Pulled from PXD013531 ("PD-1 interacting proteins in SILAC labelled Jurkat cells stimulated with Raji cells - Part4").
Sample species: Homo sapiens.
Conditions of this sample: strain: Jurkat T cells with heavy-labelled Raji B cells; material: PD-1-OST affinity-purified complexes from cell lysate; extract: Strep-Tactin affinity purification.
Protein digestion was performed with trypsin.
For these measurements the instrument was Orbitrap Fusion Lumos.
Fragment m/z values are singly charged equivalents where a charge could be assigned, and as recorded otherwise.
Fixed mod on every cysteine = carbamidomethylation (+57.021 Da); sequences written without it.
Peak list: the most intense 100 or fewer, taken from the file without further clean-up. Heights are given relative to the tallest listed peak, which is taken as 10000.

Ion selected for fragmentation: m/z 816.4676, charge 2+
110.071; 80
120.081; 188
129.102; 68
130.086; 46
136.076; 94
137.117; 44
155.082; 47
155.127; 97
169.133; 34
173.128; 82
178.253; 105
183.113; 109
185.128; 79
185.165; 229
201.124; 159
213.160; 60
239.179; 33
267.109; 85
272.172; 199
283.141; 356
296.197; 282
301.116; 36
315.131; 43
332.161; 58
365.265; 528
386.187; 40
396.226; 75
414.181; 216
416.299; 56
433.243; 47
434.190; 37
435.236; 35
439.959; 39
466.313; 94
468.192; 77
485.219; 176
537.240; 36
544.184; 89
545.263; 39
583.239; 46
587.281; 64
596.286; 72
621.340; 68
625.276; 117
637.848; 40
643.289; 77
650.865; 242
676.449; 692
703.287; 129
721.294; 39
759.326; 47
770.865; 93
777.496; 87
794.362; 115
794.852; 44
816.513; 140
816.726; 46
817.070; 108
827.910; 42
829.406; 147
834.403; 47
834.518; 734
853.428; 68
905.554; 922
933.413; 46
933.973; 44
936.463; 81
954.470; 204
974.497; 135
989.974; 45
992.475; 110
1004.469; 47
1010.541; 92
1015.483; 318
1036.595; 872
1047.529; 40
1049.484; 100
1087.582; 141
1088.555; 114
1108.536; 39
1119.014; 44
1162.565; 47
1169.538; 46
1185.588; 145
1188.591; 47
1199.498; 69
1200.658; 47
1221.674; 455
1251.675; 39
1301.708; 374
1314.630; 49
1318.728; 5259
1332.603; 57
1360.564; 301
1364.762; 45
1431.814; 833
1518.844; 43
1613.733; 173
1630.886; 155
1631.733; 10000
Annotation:
1318.728  y13
905.554  y9
1036.595  y10
1431.814  y14
834.518  y8
676.449  y6
365.265  y3
1221.674  y12
1301.708  y13-NH3
283.141  int PGQ
296.197  b3-H2O
650.865  y13-H2O^2
414.181  int PGQM
485.219  int PGQMA
201.124  b2
183.113  b2-H2O
155.127  y1
466.313  y4
777.496  y7
173.128  a2
396.226  int LPGQ
155.082  int PG
137.117  y1-H2O
1518.844  y15
Sequences that fit:
#1 ISLPGQMAGTPITPLK(+8) (confidence 0.99)
Error: -0.1 ppm
Matched intensity: 44%
Cleavages seen: 12 of 15
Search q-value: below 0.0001
Protein: Golgi reassembly-stacking protein 2 (GORASP2, Q9H8Y8)
Location: 213-228
Organism: Homo sapiens
Neutral mass: 1630.921 Da